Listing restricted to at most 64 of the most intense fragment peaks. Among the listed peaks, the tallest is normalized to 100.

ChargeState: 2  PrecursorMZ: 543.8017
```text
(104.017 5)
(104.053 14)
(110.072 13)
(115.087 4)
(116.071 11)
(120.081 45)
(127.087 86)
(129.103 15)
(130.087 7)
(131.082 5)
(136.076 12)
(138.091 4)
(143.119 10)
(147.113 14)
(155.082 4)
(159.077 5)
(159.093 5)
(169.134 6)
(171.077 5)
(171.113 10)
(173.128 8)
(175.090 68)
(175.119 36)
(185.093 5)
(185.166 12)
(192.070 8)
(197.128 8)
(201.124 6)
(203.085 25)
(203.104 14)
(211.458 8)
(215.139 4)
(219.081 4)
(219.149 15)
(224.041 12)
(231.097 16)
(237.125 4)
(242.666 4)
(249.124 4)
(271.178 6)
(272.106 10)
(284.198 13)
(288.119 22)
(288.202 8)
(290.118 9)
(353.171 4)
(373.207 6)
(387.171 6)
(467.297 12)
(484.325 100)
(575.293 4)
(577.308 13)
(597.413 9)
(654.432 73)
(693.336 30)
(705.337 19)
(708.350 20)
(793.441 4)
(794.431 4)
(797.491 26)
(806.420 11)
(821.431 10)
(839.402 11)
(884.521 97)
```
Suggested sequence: AMSE[+14.0157]GIPVIR
Certainty: probable
PTMs: methylation on E4; Elemental formula: C47H83N13O14S; Precursor error: -1.4 ppm; Intensity explained: 54%; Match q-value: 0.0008; Protein match: UDP-N-acetylmuramate--L-alanine ligase (murC, P40778); Residues: 80-89; Taxon: Bacillus subtilis
What each peak is: 175.119 y1; 288.202 y2; 484.325 y4; 597.413 y5; 654.432 y6; 797.491 y7; 884.521 y8; 203.085 b2; 290.118 b3; 271.178 y2-NH3; 467.297 y4-NH3; 272.106 b3-H2O; 175.090 a2; 143.119 internal-GI-CO; 169.134 internal-PV-CO; 171.113 internal-GI; 197.128 internal-PV; 203.104 internal-SE[+14.0157]-CO; 219.081 internal-MS; 231.097 internal-SE[+14.0157]; 288.119 internal-SE[+14.0157]G; 104.053 imm. M

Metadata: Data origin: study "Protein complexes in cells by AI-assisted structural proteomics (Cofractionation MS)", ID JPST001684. The material is from Bacillus subtilis subsp. subtilis str. 168. Sample conditions: strain: 168. The digestion used trypsin. The experiment used Q Exactive as its mass spectrometer.